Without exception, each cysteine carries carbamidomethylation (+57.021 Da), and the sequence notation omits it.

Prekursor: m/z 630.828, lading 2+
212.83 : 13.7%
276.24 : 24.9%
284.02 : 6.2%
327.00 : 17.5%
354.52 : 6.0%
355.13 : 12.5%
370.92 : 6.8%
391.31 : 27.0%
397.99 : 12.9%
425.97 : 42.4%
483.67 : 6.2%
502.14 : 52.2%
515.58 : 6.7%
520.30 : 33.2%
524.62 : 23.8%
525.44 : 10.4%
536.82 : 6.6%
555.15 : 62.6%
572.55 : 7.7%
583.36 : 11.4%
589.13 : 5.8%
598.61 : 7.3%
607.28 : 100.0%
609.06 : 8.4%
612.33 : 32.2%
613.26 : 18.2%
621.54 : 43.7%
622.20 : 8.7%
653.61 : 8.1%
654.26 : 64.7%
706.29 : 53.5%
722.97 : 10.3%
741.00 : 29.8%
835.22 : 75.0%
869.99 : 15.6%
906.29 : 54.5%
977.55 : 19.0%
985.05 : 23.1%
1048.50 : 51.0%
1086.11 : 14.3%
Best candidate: VLAAAEVSEDTR (99%)
Calculated mass: 1259.6357 Da; Bond coverage: 9 of 11; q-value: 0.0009; Protein match: Small ribosomal subunit protein uS13 (rpsM, A0A2T5IP93); Protein positions: 33-44; Taxon: Trichococcus patagoniensis; Order not shown by the fragments: V1-L2, T11-R12
Identified fragments:
212.83 : 13.7% = b2+
276.24 : 24.9% = y2+
284.02 : 6.2% = b3+
327.00 : 17.5% = a4+
354.52 : 6.0% = ?
355.13 : 12.5% = b4+
370.92 : 6.8% = ?
391.31 : 27.0% = y3+
397.99 : 12.9% = a5+
425.97 : 42.4% = b5+
483.67 : 6.2% = ?
502.14 : 52.2% = ?
515.58 : 6.7% = y10-H2O++
520.30 : 33.2% = y4+
524.62 : 23.8% = y10++
525.44 : 10.4% = ?
536.82 : 6.6% = ?
555.15 : 62.6% = b6+
572.55 : 7.7% = ?
583.36 : 11.4% = ?
589.13 : 5.8% = y5-H2O+
598.61 : 7.3% = ?
607.28 : 100.0% = y5+
609.06 : 8.4% = ?
612.33 : 32.2% = ?
613.26 : 18.2% = ?
621.54 : 43.7% = precursor-H2O++
622.20 : 8.7% = ?
653.61 : 8.1% = ?
654.26 : 64.7% = b7+
706.29 : 53.5% = y6+
722.97 : 10.3% = ?
741.00 : 29.8% = ?
835.22 : 75.0% = y7+
869.99 : 15.6% = ?
906.29 : 54.5% = y8+
977.55 : 19.0% = y9+
985.05 : 23.1% = ?
1048.50 : 51.0% = y10+
1086.11 : 14.3% = ?

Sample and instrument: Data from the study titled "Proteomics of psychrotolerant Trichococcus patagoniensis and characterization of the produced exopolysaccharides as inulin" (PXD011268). The specimen is from Trichococcus patagoniensis. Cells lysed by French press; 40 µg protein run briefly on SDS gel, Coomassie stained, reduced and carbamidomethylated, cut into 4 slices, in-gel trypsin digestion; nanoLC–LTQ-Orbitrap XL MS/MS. Experimental condition: strain: DSM 18806T; material: cells; treatment: growth at 30 °C; extract: French press lysate, in-gel tryptic digest; fraction: gel slice d. Digestion protease: trypsin. The fragmentation method was CID. Fragment masses are of low resolution, good to about 0.5 m/z.